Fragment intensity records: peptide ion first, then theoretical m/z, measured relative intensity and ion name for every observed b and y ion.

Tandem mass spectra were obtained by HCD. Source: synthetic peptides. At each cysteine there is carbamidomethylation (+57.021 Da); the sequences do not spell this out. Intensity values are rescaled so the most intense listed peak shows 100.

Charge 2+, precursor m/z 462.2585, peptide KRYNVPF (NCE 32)
166.0863 ... 3 <y(1)>
263.1390 ... 100 <y(2)>
281.6584 ... 2 <b(4)++>
285.2033 ... 2 <b(2)>
331.1927 ... 3 <b(5)++>
379.7190 ... 4 <b(6)++>
562.3096 ... 24 <b(4)>
661.3780 ... 49 <b(5)>

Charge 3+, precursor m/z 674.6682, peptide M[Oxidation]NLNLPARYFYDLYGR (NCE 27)
175.1190 ... 5 <y(1)>
232.1404 ... 1 <y(2)>
262.0856 ... 29 <b(2)>
375.1697 ... 24 <b(3)>
395.2037 ... 5 <y(3)>
463.7475 ... 2 <b(8)++>
489.2126 ... 7 <b(4)>
508.2878 ... 14 <y(4)>
545.2791 ... 3 <b(9)++>
602.2966 ... 11 <b(5)>
618.8134 ... 1 <b(10)++>
623.3148 ... 11 <y(5)>
626.8091 ... 3 <y(9)++>
662.3276 ... 5 <y(10)++>
710.8541 ... 100 <y(11)++>
757.8585 ... 2 <b(12)++>
767.3961 ... 31 <y(12)++>
786.3781 ... 16 <y(6)>
824.4175 ... 96 <y(13)++>
880.9596 ... 45 <y(14)++>
933.4465 ... 3 <y(7)>
937.9810 ... 15 <y(15)++>
1089.5510 ... 2 <b(9)>
1096.5098 ... 2 <y(8)>

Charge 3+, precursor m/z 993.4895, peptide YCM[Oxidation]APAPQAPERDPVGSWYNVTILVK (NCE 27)
147.1128 ... 7 <y(1)>
246.1812 ... 2 <y(2)>
324.1013 ... 28 <b(2)>
359.2653 ... 7 <y(3)>
471.1367 ... 29 <b(3)>
542.1738 ... 20 <b(4)>
573.3970 ... 6 <y(5)>
639.2265 ... 3 <b(5)>
710.2637 ... 10 <b(6)>
752.3214 ... 2 <b(13)++>
786.5084 ... 2 <y(7)>
850.3820 ... 3 <b(15)++>
873.9805 ... 2 <y(15)++>
987.0282 ... 18 <y(17)++>
1006.4121 ... 3 <b(9)>
1022.5468 ... 11 <y(18)++>
1086.5760 ... 3 <y(19)++>
1135.1024 ... 46 <y(20)++>
1170.6210 ... 8 <y(21)++>
1219.1473 ... 100 <y(22)++>
1254.6659 ... 21 <y(23)++>
1279.7045 ... 6 <y(11)>
1328.1836 ... 16 <y(24)++>
1475.8257 ... 6 <y(13)>

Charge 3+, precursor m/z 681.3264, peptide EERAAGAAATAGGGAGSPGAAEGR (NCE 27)
175.1190 ... 2 <y(1)>
232.1404 ... 8 <y(2)>
329.1694 ... 33 <y(7)++>
361.1830 ... 5 <y(3)>
372.6854 ... 4 <y(8)++>
378.6854 ... 9 <b(8)++>
414.2039 ... 12 <b(9)++>
415.1936 ... 3 <b(3)>
432.2201 ... 9 <y(4)>
464.7278 ... 17 <b(10)++>
465.2254 ... 10 <y(11)++>
486.2307 ... 4 <b(4)>
493.7361 ... 5 <y(12)++>
500.2463 ... 6 <b(11)++>
503.2572 ... 3 <y(5)>
522.2469 ... 6 <y(13)++>
528.7571 ... 11 <b(12)++>
557.2678 ... 16 <b(5)>
557.7654 ... 11 <y(14)++>
560.2787 ... 8 <y(6)>
585.7785 ... 24 <b(14)++>
608.2892 ... 3 <y(15)++>
614.2892 ... 3 <b(6)>
621.2971 ... 9 <b(15)++>
649.8078 ... 6 <b(16)++>
657.3315 ... 100 <y(7)>
685.3264 ... 14 <b(7)>
693.3239 ... 4 <b(17)++>
744.3635 ... 22 <y(8)>
756.3635 ... 15 <b(8)>
801.3849 ... 83 <y(9)>
827.4006 ... 26 <b(9)>
872.4221 ... 18 <y(10)>
928.4483 ... 14 <b(10)>
929.4435 ... 24 <y(11)>
986.4650 ... 22 <y(12)>
999.4854 ... 17 <b(11)>
1043.4865 ... 45 <y(13)>
1056.5068 ... 12 <b(12)>
1113.5283 ... 7 <b(13)>
1114.5236 ... 13 <y(14)>
1170.5498 ... 4 <b(14)>
1215.5713 ... 1 <y(15)>
1241.5869 ... 3 <b(15)>
1298.6084 ... 2 <b(16)>
1385.6404 ... 6 <b(17)>

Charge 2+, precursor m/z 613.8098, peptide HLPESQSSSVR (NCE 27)
251.1503 ... 80 <b(2)>
488.7383 ... 6 <y(9)++>
545.2804 ... 6 <y(10)++>
750.3741 ... 2 <y(7)>
976.4694 ... 100 <y(9)>
1089.5535 ... 3 <y(10)>

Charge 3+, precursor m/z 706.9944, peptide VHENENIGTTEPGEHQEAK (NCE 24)
147.1128 ... 4 <y(1)>
218.1499 ... 10 <y(2)>
237.1346 ... 27 <b(2)>
347.1925 ... 2 <y(3)>
366.1772 ... 9 <b(3)>
418.6985 ... 3 <b(7)++>
447.2092 ... 7 <b(8)++>
448.2170 ... 68 <y(8)++>
475.2511 ... 3 <y(4)>
480.2201 ... 2 <b(4)>
497.7331 ... 8 <b(9)++>
512.7383 ... 2 <y(9)++>
563.2622 ... 7 <y(10)++>
609.2627 ... 6 <b(5)>
612.3100 ... 5 <y(5)>
612.7782 ... 5 <b(11)++>
613.7860 ... 7 <y(11)++>
642.2968 ... 10 <y(12)++>
689.8153 ... 2 <b(13)++>
723.3057 ... 17 <b(6)>
755.8602 ... 4 <y(14)++>
798.3741 ... 6 <y(7)>
820.3815 ... 1 <y(15)++>
822.8661 ... 2 <b(15)++>
836.3897 ... 20 <b(7)>
877.4030 ... 13 <y(16)++>
886.8953 ... 2 <b(16)++>
893.4112 ... 11 <b(8)>
895.4268 ... 100 <y(8)>
941.9243 ... 42 <y(17)++>
951.4166 ... 11 <b(17)++>
986.9352 ... 5 <b(18)++>
994.4589 ... 7 <b(9)>
1024.4694 ... 9 <y(9)>
1095.5065 ... 4 <b(10)>
1125.5171 ... 10 <y(10)>
1224.5491 ... 18 <b(11)>
1226.5648 ... 7 <y(11)>
1283.5862 ... 7 <y(12)>

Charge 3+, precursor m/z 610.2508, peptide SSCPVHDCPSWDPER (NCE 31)
175.0713 ... 37 <b(2)>
175.1190 ... 10 <y(1)>
201.1108 ... 3 <y(3)++>
335.1020 ... 4 <b(3)>
401.2143 ... 100 <y(3)>
443.7063 ... 11 <y(7)++>
516.2413 ... 20 <y(4)>
523.7216 ... 1 <y(8)++>
581.2351 ... 5 <y(9)++>
649.7646 ... 35 <y(10)++>
668.2820 ... 1 <b(6)>
699.2988 ... 6 <y(11)++>
702.3206 ... 28 <y(5)>
747.8251 ... 63 <y(12)++>
783.3090 ... 3 <b(7)>
789.3526 ... 15 <y(6)>
827.8405 ... 36 <y(13)++>
871.3565 ... 6 <y(14)++>
886.4053 ... 28 <y(7)>
943.3397 ... 13 <b(8)>
1046.4360 ... 12 <y(8)>
1127.4244 ... 5 <b(10)>
1161.4629 ... 14 <y(9)>
1298.5219 ... 8 <y(10)>

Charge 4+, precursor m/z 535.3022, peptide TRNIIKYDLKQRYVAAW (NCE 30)
205.0972 ... 61 <y(1)>
276.1343 ... 18 <y(2)>
372.1990 ... 2 <b(3)>
445.2664 ... 5 <b(7)++>
485.2831 ... 11 <b(4)>
502.7798 ... 20 <b(8)++>
510.6352 ... 4 <b(12)+++>
559.3218 ... 3 <b(9)++>
564.9896 ... 9 <b(13)+++>
567.8246 ... 4 <y(9)++>
598.0125 ... 25 <b(14)+++>
598.3671 ... 38 <b(5)>
621.6915 ... 72 <b(15)+++>
623.3693 ... 3 <b(10)++>
645.3705 ... 100 <b(16)+++>
706.8697 ... 2 <y(11)++>
726.4621 ... 5 <b(6)>
770.9172 ... 3 <y(12)++>
893.4628 ... 1 <y(7)>
896.5151 ... 2 <b(14)++>
932.0336 ... 4 <b(15)++>
1004.5524 ... 3 <b(8)>

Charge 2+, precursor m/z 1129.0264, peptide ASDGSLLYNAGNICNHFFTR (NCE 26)
175.1190 ... 18 <y(1)>
276.1666 ... 10 <y(2)>
423.2350 ... 27 <y(3)>
531.2409 ... 20 <b(6)>
570.3035 ... 25 <y(4)>
644.3250 ... 27 <b(7)>
707.3624 ... 25 <y(5)>
807.3883 ... 38 <b(8)>
821.4053 ... 22 <y(6)>
863.9095 ... 30 <y(14)++>
920.4516 ... 32 <y(15)++>
981.4360 ... 55 <y(7)>
992.4683 ... 100 <b(10)>
1049.9918 ... 27 <y(18)++>
1094.5200 ... 22 <y(8)>
1208.5630 ... 15 <y(9)>
1265.5844 ... 65 <y(10)>
1336.6215 ... 48 <y(11)>
1450.6644 ... 83 <y(12)>
1613.7278 ... 85 <y(13)>
1687.7493 ... 10 <b(16)>
1726.8119 ... 32 <y(14)>

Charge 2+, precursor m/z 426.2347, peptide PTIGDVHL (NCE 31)
132.1019 ... 6 <y(1)>
199.1077 ... 36 <b(2)>
269.1608 ... 100 <y(2)>
360.6874 ... 4 <b(7)++>
368.2292 ... 28 <y(3)>
483.2562 ... 4 <y(4)>
484.2402 ... 17 <b(5)>
540.2776 ... 36 <y(5)>
583.3086 ... 6 <b(6)>
653.3617 ... 26 <y(6)>
754.4094 ... 34 <y(7)>